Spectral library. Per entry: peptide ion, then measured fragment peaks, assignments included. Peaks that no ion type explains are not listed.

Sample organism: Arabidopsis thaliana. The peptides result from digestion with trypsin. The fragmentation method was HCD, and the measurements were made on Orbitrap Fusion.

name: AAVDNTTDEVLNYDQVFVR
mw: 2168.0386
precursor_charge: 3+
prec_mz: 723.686
mz: [1040.517,1023.491,926.478,917.385,763.411,648.385,520.323,421.257,274.188,228.135,175.119,171.112,143.081,136.075,115.087]
RelativeIntensity: [100,23,61,36,68,85,28,42,14,24,25,14,16,33,9]
label: ["y8","y8-NH3","y7","b9","y6","y5","y4","y3","y2","LN internal","y1","AV internal","b2","imm. Y","a2"]
Chance of being right: 99%

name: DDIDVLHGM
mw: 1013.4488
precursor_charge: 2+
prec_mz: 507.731
mz: [784.404,671.319,556.298,465.247,459.169,457.222,344.139,251.149,231.062,229.119,203.066,195.087,110.071,88.038,86.096]
RelativeIntensity: [9,49,17,16,7,14,60,12,32,8,20,8,27,12,100]
label: ["y7","b6","y5","DVLH internal","b4","y4","b3","LH internal","b2","y4 2+","a2","HG internal","imm. H","a1","imm. L/I"]
Chance of being right: 98%